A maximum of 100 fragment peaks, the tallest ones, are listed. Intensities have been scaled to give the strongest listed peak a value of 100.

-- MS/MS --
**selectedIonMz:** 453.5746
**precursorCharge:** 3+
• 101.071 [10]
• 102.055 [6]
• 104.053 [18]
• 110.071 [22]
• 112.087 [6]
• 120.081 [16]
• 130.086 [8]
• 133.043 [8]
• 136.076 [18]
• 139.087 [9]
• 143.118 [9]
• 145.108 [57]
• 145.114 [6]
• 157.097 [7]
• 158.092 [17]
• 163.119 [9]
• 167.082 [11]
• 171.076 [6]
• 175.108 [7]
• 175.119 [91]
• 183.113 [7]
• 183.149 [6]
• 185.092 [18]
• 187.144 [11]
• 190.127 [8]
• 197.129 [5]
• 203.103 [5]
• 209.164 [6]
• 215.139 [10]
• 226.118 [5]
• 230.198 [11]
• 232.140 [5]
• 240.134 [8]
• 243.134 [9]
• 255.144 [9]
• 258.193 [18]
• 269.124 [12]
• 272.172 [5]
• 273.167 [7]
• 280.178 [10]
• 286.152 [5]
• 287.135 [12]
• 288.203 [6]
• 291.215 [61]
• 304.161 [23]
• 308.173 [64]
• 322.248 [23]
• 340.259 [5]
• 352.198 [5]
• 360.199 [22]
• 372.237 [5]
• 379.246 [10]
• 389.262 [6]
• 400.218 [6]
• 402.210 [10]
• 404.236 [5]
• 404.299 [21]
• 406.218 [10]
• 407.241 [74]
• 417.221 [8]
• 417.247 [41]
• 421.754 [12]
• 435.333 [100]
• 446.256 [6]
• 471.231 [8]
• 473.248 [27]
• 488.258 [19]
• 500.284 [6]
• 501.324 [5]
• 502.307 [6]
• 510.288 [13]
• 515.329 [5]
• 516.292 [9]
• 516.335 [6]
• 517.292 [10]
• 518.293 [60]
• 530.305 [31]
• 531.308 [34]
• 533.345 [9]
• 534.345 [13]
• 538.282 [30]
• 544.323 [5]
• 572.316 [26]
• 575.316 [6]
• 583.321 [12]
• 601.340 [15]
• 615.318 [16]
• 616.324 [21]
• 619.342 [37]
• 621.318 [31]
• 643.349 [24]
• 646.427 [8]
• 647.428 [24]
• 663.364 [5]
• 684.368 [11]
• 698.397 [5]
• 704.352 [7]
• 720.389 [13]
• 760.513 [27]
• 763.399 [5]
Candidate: (+144.10)-YVMTTTTLER [very strong]
Formula: C56[13C]3H99N14[15N]O19S; Calculated mass: 1357.7033 Da; Bonds covered: 9 of 9; Protein match: Eukaryotic translation initiation factor 2 subunit 1 (Eif2s1, Q6ZWX6); Position in protein: 235-244
Fragment annotation: 102.055 -> immonium E; 104.053 -> immonium M; 112.087 -> immonium R-NH3; 136.076 -> immonium Y; 145.108 -> whole tag; 158.092 -> y1-NH3; 175.119 -> y1; 280.178 -> a1; 286.152 -> y2-H2O; 287.135 -> y2-NH3; 304.161 -> y2; 308.173 -> b1; 379.246 -> a2; 400.218 -> y3-NH3; 407.241 -> b2; 417.247 -> y3; 500.284 -> y4-H2O; 510.288 -> a3; 518.293 -> y4; 538.282 -> b3; 619.342 -> y5; 621.318 -> b4-H2O; 720.389 -> y6

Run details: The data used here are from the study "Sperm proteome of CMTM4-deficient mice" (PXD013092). The sample was prepared from Mus musculus. Recorded for this sample: material: sperm; itraq mix: Cmtm4 knockout and wild type. For digestion, trypsin was used. The instrument was Q Exactive.